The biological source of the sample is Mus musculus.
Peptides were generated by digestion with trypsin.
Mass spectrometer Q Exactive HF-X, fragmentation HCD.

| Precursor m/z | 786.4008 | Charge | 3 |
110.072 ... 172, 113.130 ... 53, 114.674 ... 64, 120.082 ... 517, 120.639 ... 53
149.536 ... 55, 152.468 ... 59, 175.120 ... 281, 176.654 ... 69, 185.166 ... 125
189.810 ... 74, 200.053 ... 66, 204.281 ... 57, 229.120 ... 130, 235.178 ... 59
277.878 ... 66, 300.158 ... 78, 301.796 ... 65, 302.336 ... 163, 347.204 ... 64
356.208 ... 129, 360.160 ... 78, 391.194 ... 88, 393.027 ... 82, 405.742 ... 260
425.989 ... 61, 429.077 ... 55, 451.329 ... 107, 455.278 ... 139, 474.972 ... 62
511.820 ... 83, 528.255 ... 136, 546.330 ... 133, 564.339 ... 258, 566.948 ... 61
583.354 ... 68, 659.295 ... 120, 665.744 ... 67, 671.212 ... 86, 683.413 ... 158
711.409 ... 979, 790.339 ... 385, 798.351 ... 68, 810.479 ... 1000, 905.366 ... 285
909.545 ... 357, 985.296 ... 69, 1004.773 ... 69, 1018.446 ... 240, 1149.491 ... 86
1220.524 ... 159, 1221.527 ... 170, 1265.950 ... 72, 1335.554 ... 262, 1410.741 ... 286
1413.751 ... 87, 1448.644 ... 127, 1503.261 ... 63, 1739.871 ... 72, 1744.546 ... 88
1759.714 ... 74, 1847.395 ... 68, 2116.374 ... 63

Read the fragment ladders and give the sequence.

Precursor m/z 786.4008 at 3+ works out to 2356.181 Da neutral mass.

y series, C-terminal residue first, counted from water plus a proton (19.018):
y1 175.120: +156.102 = R
y3 391.194: +216.074 = perhaps C + L/I, or D + T, or E + S (order unknown)
y4 528.255: +137.061 = H
y5 659.295: +131.040 = M
y6 790.339: +131.044 = M
y7 905.366: +115.027 = D
y8 1018.446: +113.080 = L/I
y9 1149.491: +131.045 = M
y10 1220.524: +71.033 = A
y11 1335.554: +115.030 = D
y12 1448.644: +113.090 = L/I
Final y -> MH+: 908.54 = residues left unassigned

The b series goes from the N-terminus, and its starting value is a proton (1.007):
b(n) 564.339: +563.332 = perhaps C + R, after taking off the terminal +304.21 (order unknown)
b(n) 711.409: +147.070 = F
b(n) 810.479: +99.070 = V
b(n) 909.545: +99.066 = V

Sequence with mass gaps: {563.332}FVVLDAMLDMMH{216.074}R. Read L as L or I.

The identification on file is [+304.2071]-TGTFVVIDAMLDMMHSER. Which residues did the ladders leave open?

[+304.2071]-TGT accounts for the 563.332 gap (calc. 563.324).
SE accounts for the 216.074 gap (calc. 216.075).
Whole peptide: calculated 2356.155 Da, measured 2356.181.

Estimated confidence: 99%
Marked peaks: y(1) (175.120) | y(3) (391.194) | y(4) (528.255) | y(5) (659.295) | y(6) (790.339) | y(7) (905.366) | y(8) (1018.446) | y(9) (1149.491) | y(10) (1220.524) | y(11) (1335.554) | y(12) (1448.644) | b(3) (564.339) | b(4) (711.409) | b(5) (810.479) | b(6) (909.545) | b(3)-H2O (546.330) | a(4) (683.413) | ID internal (229.120) | IDA internal (300.158) | MLD internal (360.160) | imm. H (110.072) | imm. F (120.082) | y(10) isotope (1221.527)